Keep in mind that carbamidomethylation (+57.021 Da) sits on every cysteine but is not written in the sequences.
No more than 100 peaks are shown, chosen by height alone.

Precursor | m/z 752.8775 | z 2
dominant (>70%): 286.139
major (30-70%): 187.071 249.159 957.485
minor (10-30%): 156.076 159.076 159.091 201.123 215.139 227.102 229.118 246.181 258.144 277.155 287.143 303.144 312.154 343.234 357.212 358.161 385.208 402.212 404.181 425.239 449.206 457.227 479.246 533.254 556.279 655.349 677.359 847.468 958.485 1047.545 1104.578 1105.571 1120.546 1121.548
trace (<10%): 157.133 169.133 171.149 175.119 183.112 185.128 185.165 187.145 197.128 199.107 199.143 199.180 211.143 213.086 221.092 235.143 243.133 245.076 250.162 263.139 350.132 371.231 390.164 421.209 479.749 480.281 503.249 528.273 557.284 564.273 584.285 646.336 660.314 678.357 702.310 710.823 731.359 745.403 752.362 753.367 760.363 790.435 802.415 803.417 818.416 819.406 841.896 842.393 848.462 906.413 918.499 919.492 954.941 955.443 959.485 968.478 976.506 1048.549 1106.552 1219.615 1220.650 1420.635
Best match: GEVVYPDVIMVFH, 0.99
Mods: none; Share of listed intensity explained: 42%; Bonds covered: 10 of 12; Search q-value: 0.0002; Source protein: Ferredoxin oxidoreductase gamma subunit (forG1, O67256); Residues: 69-81; Protein's organism: Aquifex aeolicus; Order not fixed by the main ion series: G1-E2, P6-D7
Fragment matches:
m/z 156.076: y1
m/z 159.076: a2
m/z 187.071: b2
m/z 258.144: a3
m/z 286.139: b3
m/z 287.143: b3 isotope
m/z 303.144: y2
m/z 312.154: internal PDV
m/z 357.212: a4
m/z 385.208: b4
m/z 402.212: y3
m/z 425.239: internal PDVI
m/z 479.246: y8^2+
m/z 479.749: y8^2+ isotope
m/z 533.254: y4
m/z 556.279: internal PDVIM
m/z 557.284: internal PDVIM isotope
m/z 646.336: y5
m/z 655.349: internal PDVIMV
m/z 745.403: y6
m/z 957.485: y8
m/z 958.485: y8 isotope
m/z 959.485: y8 2nd isotope
m/z 1120.546: y9
m/z 1121.548: y9 isotope
m/z 1219.615: y10

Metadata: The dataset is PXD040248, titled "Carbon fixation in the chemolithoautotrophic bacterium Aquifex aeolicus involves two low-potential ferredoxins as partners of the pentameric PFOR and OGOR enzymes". Sample from Aquifex aeolicus. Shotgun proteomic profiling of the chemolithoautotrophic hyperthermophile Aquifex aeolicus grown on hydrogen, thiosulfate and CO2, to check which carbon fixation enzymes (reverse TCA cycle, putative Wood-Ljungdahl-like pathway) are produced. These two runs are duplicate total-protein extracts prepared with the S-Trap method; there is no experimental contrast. Recorded for this sample: strain: VF5; material: cells; medium: SME mineral medium with thiosulfate under H2/CO2; time: late exponential phase; extract: total protein extract (5% SDS), S-Trap digestion. The enzyme used for digestion was trypsin. Instrument: Q Exactive; fragmentation: HCD.